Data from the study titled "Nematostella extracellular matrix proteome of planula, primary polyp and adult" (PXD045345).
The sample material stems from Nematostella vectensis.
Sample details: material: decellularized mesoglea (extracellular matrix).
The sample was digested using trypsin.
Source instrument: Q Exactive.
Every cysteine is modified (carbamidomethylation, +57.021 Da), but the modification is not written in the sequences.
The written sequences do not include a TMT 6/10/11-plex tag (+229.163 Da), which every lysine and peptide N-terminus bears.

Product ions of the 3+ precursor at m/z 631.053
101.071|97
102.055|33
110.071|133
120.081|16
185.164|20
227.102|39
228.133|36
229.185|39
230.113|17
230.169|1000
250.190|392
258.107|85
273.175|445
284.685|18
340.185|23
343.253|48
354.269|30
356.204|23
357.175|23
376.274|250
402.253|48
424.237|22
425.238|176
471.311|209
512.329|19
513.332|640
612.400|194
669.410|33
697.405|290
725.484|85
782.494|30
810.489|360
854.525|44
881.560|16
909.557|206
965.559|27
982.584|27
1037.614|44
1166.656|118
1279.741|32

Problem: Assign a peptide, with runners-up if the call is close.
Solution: LQPELVQELVHK
Probability correct: 99%
Next best: -

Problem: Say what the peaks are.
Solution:
- 376.274: y1
- 513.332: y2
- 612.400: y3
- 725.484: y4
- 854.525: y5
- 982.584: y6
- 343.253: b1
- 471.311: b2
- 697.405: b4
- 810.489: b5
- 909.557: b6
- 1037.614: b7
- 1166.656: b8
- 1279.741: b9
- 965.559: y6-NH3
- 669.410: a4
- 782.494: a5
- 881.560: a6
- 227.102: internal PE
- 228.133: internal VQ
- 230.113: internal QE-CO
- 258.107: internal QE
- 340.185: internal PEL
- 357.175: internal VQE
- 101.071: imm(Q)
- 102.055: imm(E)
- 110.071: imm(H)
- 230.169: tag ion

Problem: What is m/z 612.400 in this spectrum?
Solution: The signal at m/z 612.400 corresponds to y3, namely the last 3 residues (VHK), charge 1+.

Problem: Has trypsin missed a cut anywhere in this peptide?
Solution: None were missed.

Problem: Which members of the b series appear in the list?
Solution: b1, b2, b4, b5, b6, b7, b8 and b9.